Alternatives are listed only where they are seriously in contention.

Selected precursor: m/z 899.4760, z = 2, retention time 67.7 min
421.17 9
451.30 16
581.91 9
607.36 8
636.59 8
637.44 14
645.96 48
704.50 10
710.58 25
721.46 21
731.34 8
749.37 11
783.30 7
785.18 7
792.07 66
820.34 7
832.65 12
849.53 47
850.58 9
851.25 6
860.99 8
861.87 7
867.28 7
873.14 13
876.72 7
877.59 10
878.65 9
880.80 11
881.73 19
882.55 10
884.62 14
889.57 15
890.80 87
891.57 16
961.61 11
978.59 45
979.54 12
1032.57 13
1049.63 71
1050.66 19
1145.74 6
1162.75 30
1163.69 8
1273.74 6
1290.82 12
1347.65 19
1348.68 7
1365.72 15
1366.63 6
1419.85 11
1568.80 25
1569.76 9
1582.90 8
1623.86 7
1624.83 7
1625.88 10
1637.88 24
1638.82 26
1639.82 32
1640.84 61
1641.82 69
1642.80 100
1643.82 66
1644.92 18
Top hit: SQYEQLAEQNRK[TMTpro] (confidence 0.99)
PTMs: a TMTpro tag on K12
Chemical formula: C70[13C]7H125N21[15N]2O26
Calculated mass: 1796.9342 Da
Matched intensity: 49%
Backbone bonds with an ion: 10 of 11
Source protein: Keratin, type I cytoskeletal 10 (KRT10, P13645)
Protein positions: 323-334
Protein's organism: Homo sapiens
Measured neutral mass: 1796.937 Da
Stretches of unproven order: S1-Q2
Peaks accounted for:
mz,ion
451.30,y(1)+
581.91,y(7)++
607.36,y(2)+
645.96,y(8)++
704.50,y(3)-NH3+
710.58,y(9)++
721.46,y(3)+
731.34,b(6)-H2O+
749.37,b(6)+
792.07,y(10)++
820.34,b(7)+
849.53,y(4)+
850.58,y(4)+ M+1
890.80,parent-H2O++
961.61,y(5)-NH3+
978.59,y(5)+
979.54,y(5)+ M+1
1032.57,y(6)-NH3+
1049.63,y(6)+
1050.66,y(6)+ M+1
1145.74,y(7)-NH3+
1162.75,y(7)+
1163.69,y(7)+ M+1
1273.74,y(8)-NH3+
1290.82,y(8)+
1347.65,b(11)+
1348.68,b(11)+ M+1
1419.85,y(9)+
1582.90,y(10)+

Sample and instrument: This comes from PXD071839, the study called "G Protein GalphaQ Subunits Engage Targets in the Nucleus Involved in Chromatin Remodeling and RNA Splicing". Origin (species): Homo sapiens. Conditions of this sample: strain: HEK293A; material: cells; extract: streptavidin pulldown of biotinylated proteins; multiplexed conditions: Galphaq(Q209L)-TurboID, Galphaq(wild type)-TurboID, TurboID-CaaX control. Digestion of the proteins employed trypsin. Spectra from Orbitrap Fusion, fragmentation method CID. Fragment tolerance: 0.5 m/z.